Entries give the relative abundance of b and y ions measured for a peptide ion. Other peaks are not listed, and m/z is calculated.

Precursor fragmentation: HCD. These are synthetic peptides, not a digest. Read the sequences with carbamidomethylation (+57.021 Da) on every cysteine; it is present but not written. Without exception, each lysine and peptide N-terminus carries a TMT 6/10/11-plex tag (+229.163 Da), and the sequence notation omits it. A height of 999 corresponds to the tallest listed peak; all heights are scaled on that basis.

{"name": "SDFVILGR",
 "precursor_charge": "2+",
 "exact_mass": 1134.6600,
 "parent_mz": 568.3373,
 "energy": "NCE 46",
 "mz": [175.119, 232.140, 317.202, 345.224, 432.229, 458.309, 557.377, 579.298, 678.366, 704.445, 791.450, 819.472],
 "i": [699, 150, 60, 120, 879, 70, 30, 999, 599, 300, 140, 40],
 "ion": ["y1", "y2", "b1", "y3", "b2", "y4", "y5", "b3", "b4", "y6", "b5", "y7"]}

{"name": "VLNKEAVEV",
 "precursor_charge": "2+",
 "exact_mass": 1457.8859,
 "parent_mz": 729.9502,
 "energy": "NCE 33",
 "mz": [247.129, 329.239, 442.323, 457.315, 521.837, 556.366, 557.355, 606.889, 671.411, 903.535, 1017.578, 1130.662],
 "i": [10, 240, 100, 90, 350, 40, 619, 819, 999, 40, 70, 140],
 "ion": ["y2", "b1", "b2", "b4++", "b5++", "b3", "b6++", "b7++", "b8++", "y6", "y7", "y8"]}

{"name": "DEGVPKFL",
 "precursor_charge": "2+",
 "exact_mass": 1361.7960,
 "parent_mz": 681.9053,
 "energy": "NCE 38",
 "mz": [132.102, 279.170, 345.197, 474.240, 531.261, 542.824, 616.358, 630.330, 636.428, 727.382, 733.481, 832.549, 889.571, 1018.613],
 "i": [20, 10, 380, 260, 450, 340, 210, 869, 60, 30, 999, 20, 100, 80],
 "ion": ["y1", "y2", "b1", "b2", "b3", "b6++", "b7++", "b4", "y3", "b5", "y4", "y5", "y6", "y7"]}

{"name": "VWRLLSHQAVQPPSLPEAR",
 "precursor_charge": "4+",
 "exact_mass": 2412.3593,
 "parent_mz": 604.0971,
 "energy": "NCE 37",
 "mz": [175.119, 236.629, 246.156, 329.239, 336.213, 374.564, 385.214, 392.755, 417.250, 433.740, 440.929, 449.297, 472.251, 473.952, 492.813, 515.318, 561.343, 581.340, 585.336, 625.372, 660.891, 671.419, 672.367, 710.425, 769.420, 774.454, 784.503, 866.473, 897.587, 984.619, 994.532, 1121.678],
 "i": [210, 40, 340, 70, 30, 50, 80, 20, 460, 170, 160, 40, 360, 20, 230, 20, 999, 20, 90, 849, 589, 30, 240, 200, 649, 80, 20, 639, 40, 90, 30, 90],
 "ion": ["y1", "y4++", "y2", "b1", "b3++", "b7+++", "y7++", "b4++", "b8+++", "y8++", "b9+++", "b5++", "y4", "b10+++", "b6++", "b2", "b7++", "b13+++", "y5", "b8++", "b9++", "b3", "y6", "b10++", "y7", "b11++", "b4", "y8", "b5", "b6", "y9", "b7"]}

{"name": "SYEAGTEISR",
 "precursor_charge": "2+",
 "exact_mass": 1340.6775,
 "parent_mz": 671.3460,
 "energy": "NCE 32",
 "mz": [175.119, 262.151, 317.202, 375.235, 480.266, 504.278, 605.325, 609.308, 680.345, 733.384, 737.367, 838.414, 862.427, 967.457, 1025.490, 1080.541, 1167.573],
 "i": [799, 130, 480, 639, 220, 50, 50, 719, 290, 629, 220, 290, 220, 999, 340, 270, 280],
 "ion": ["y1", "y2", "b1", "y3", "b2", "y4", "y5", "b3", "b4", "y7", "b5", "b6", "y8", "b7", "y9", "b8", "b9"]}

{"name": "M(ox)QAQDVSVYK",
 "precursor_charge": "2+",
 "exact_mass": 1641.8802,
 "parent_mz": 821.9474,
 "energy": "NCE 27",
 "mz": [376.276, 377.206, 505.264, 539.339, 576.301, 638.407, 704.360, 725.440, 819.387, 824.508, 918.455, 939.535, 1005.487, 1067.593, 1104.556, 1138.631, 1266.689],
 "i": [500, 360, 110, 549, 180, 180, 140, 400, 729, 999, 210, 160, 90, 130, 140, 140, 130],
 "ion": ["y1", "b1", "b2", "y2", "b3", "y3", "b4", "y4", "b5", "y5", "b6", "y6", "b7", "y7", "b8", "y8", "y9"]}